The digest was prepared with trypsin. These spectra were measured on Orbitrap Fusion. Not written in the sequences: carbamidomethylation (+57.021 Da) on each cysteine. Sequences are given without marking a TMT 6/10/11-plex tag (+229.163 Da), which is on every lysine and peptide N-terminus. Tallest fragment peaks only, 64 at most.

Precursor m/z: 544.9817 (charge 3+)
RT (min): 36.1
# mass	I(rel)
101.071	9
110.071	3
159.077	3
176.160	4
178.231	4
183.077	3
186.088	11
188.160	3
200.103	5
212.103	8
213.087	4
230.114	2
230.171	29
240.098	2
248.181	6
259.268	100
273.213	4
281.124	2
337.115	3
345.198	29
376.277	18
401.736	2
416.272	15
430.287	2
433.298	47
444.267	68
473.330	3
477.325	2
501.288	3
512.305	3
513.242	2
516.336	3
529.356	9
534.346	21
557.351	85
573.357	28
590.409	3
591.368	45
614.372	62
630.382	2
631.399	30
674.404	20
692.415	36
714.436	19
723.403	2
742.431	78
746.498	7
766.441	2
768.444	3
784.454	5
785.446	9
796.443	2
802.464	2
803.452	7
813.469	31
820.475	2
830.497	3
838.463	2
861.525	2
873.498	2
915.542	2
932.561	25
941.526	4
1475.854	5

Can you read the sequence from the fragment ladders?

Neutral precursor mass: 1631.923 Da, from m/z 544.9817 at charge 3+.

y ladder as read from the C-terminus, with water plus a proton (19.018) as the base:
y1 376.277: +357.259 = K(+229.16)
y2 433.298: +57.021 = G
y3 534.346: +101.048 = T
y4 591.368: +57.022 = G
y5 692.415: +101.047 = T
y6 820.475: +128.060 = Q
Spacing between the final y ion and MH+: 812.46 = a gap (residues unknown)

b-ion series, N-terminus onward, starting at 1.007 (a proton):
b1 345.198: +344.191 = D with the terminal +229.16
b2 444.267: +99.069 = V
b3 557.351: +113.084 = L/I
b4 614.372: +57.021 = G
b5 742.431: +128.059 = Q
b6 813.469: +71.038 = A
b7 941.526: +128.057 = Q

matched_peptide = DVIGQAQTGTGK; calculated_mass = 1631.925 Da. Caveat: nothing in these steps tells L from I.

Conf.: very high, 99%
Explained peaks: 101.07 -> imm(Q), 159.08 -> internal-TG, 186.09 -> internal-GQ, 200.10 -> internal-QA, 212.10 -> internal-QT-H2O, 230.11 -> internal-QT, 230.17 -> tag ion, 345.20 -> b1, 376.28 -> y1, 401.74 -> y6-H2O(2+), 416.27 -> a2, 433.30 -> y2, 444.27 -> b2, 501.29 -> y8-H2O(2+), 516.34 -> y3-H2O, 529.36 -> a3, 534.35 -> y3, 557.35 -> b3, 573.36 -> y4-H2O, 591.37 -> y4, 614.37 -> b4, 674.40 -> y5-H2O, 692.42 -> y5, 714.44 -> a5, 742.43 -> b5, 796.44 -> b6-NH3, 802.46 -> y6-H2O, 803.45 -> y6-NH3, 813.47 -> b6, 820.48 -> y6, 873.50 -> y7-H2O, 941.53 -> b7